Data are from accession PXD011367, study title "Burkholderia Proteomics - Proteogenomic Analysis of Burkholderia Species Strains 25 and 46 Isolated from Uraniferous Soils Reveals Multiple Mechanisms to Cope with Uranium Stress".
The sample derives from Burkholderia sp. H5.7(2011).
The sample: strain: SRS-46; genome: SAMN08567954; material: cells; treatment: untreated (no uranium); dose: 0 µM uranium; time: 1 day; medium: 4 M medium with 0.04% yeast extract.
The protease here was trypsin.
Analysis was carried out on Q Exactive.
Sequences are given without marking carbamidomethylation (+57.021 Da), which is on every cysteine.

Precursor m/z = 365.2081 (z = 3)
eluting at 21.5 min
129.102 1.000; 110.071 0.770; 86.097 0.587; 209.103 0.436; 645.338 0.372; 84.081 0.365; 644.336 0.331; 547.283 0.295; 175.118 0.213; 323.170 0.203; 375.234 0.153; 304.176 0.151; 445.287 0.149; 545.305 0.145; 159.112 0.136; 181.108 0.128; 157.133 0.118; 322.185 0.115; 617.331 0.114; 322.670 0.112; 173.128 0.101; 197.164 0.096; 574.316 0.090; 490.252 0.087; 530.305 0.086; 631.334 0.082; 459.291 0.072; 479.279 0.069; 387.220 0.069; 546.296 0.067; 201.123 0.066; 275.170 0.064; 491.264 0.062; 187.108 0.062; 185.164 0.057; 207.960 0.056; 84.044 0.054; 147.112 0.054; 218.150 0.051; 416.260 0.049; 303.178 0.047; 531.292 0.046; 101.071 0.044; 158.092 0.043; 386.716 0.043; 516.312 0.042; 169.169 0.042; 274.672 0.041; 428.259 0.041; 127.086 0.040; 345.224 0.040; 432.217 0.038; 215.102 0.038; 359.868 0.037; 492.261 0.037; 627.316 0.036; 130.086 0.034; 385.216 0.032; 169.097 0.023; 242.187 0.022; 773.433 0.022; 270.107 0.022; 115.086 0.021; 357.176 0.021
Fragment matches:
| m/z | ion |
|---|---|
| 175.118 | y1 |
| 375.234 | y3 |
| 547.283 | y5 |
| 644.336 | y6 |
| 322.670 | y6++ |
| 386.716 | y7++ |
| 209.103 | b2 |
| 322.185 | b3 |
| 158.092 | y1-NH3 |
| 304.176 | b3-H2O |
| 530.305 | b5-NH3 |
| 181.108 | a2 |
| 173.128 | int. TV-CO |
| 201.123 | int. TV |
| 242.187 | int. IK |
| 270.107 | int. PGD |
| 84.081 | immonium K-NH3 |
| 86.097 | immonium L/I |
| 110.071 | immonium H |
What it could be:
#1 HAIKPGDTVR, 99%
PTMs: none
Elemental formula: C47H80N16O14
Theoretical neutral mass: 1092.6040 Da
Precursor mass error: -1.4 ppm
Residues the ladder does not order: H1-A2, G6-D7, T8-V9